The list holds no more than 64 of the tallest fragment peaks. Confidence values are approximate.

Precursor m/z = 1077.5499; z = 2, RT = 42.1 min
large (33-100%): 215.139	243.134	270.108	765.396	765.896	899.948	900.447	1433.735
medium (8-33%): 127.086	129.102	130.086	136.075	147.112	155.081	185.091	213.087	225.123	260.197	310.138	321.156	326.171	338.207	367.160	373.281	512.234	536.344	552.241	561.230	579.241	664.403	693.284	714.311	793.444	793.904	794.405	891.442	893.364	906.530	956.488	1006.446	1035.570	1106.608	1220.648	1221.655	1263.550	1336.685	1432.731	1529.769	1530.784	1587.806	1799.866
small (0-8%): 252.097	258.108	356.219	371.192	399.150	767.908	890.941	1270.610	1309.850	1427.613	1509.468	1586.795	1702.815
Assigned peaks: [(147.112, "y1"), (260.197, "y2"), (373.281, "y3"), (536.344, "y4"), (664.403, "y5"), (793.444, "y6"), (906.530, "y7"), (1035.570, "y8"), (1106.608, "y9"), (1220.648, "y10"), (1432.731, "y12"), (765.396, "y13 2+"), (1586.795, "y14"), (793.904, "y14 2+"), (899.948, "y16 2+"), (956.488, "y17 2+"), (243.134, "b2"), (356.219, "b3"), (129.102, "y1-H2O"), (130.086, "y1-NH3"), (890.941, "y16-H2O 2+"), (225.123, "b2-H2O"), (338.207, "b3-H2O"), (215.139, "a2"), (127.086, "GP-CO internal"), (155.081, "GP internal"), (185.091, "PD-CO internal"), (213.087, "PD internal"), (258.108, "EQ internal"), (270.108, "PDG internal"), (310.138, "PPD internal"), (326.171, "LPD internal"), (367.160, "PDGP internal"), (371.192, "LEQ internal"), (579.241, "PDGPPD internal"), (136.075, "immonium Y"), (765.896, "y13 2+ 13C"), (1433.735, "y12 13C")]
Best match: ELLPDGPPDNAELEQYLIK
How sure: high
Modifications: none
Calculated monoisotopic mass: 2153.0892 Da
Share of listed intensity explained: 70%
Order not shown by the fragments: E1-L2, P4-D5, P8-D9

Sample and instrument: Enzyme used for proteolysis: trypsin. MS/MS acquired on Orbitrap Fusion.